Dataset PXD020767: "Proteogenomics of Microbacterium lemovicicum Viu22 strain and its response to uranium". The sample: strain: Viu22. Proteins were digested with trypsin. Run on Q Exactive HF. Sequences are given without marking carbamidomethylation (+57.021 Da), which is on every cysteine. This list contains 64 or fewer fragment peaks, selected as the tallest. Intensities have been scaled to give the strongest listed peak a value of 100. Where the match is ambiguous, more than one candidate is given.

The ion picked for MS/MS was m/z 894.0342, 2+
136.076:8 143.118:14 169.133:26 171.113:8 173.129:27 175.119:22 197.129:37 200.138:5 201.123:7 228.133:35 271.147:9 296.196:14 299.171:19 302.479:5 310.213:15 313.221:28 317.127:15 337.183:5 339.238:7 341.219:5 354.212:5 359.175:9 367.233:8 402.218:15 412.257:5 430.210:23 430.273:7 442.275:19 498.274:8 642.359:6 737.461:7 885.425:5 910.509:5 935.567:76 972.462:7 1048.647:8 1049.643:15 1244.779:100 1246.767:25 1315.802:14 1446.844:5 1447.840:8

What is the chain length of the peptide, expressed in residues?
The peptide has 18 residues.

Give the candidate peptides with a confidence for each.
LGGIMAPVLPTPVVPVAR, 99%

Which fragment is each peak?
y(1) = 175.119, y(4) = 442.275, y(7) = 737.461, y(9) = 935.567, y(10) = 1048.647, y(12) = 1244.779, y(13) = 1315.802, y(14) = 1446.844, b(2) = 171.113, b(3) = 228.133, b(4) = 341.219, a(2) = 143.118, a(3) = 200.138, a(4) = 313.221, PV-28 internal = 169.133, PV internal = 197.129, PVV internal = 296.196, PVL internal = 310.213, GGIM internal = 359.175, VPVA internal = 367.233, y(14) isotope = 1447.840